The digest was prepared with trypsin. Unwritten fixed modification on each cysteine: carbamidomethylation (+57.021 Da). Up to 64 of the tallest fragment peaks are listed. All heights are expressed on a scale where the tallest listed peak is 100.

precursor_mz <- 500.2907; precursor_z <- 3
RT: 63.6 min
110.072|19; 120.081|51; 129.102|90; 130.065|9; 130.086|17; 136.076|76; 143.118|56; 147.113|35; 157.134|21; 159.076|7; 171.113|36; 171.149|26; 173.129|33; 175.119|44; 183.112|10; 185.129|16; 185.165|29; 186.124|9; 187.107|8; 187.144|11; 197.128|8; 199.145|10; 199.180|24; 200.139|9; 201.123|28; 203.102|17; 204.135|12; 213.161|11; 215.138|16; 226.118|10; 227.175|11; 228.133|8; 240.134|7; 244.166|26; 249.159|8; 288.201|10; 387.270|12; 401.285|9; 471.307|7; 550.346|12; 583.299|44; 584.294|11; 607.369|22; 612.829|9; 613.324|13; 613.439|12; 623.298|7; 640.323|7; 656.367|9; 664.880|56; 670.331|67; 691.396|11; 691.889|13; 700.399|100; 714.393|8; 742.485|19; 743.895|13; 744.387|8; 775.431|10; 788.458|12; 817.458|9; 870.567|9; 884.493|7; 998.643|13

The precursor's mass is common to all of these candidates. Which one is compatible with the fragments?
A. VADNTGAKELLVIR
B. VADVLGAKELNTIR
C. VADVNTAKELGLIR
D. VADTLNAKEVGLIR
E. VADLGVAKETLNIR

A
Compare the matched b and y ions: 13 for A, 6 for B, 7 for C, 7 for D and 6 for E.

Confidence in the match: 99%
Fragment assignments: 143.118 is a2, 171.113 is b2, 175.119 is y1, 288.201 is y2, 387.270 is y3, 471.307 is y8^2+, 550.346 is y10^2+, 607.369 is y11^2+, 613.439 is y5, 656.367 is y12-NH3^2+, 664.880 is y12^2+, 691.396 is y13-H2O^2+, 691.889 is y13-NH3^2+, 700.399 is y13^2+, 742.485 is y6, 870.567 is y7, 998.643 is y9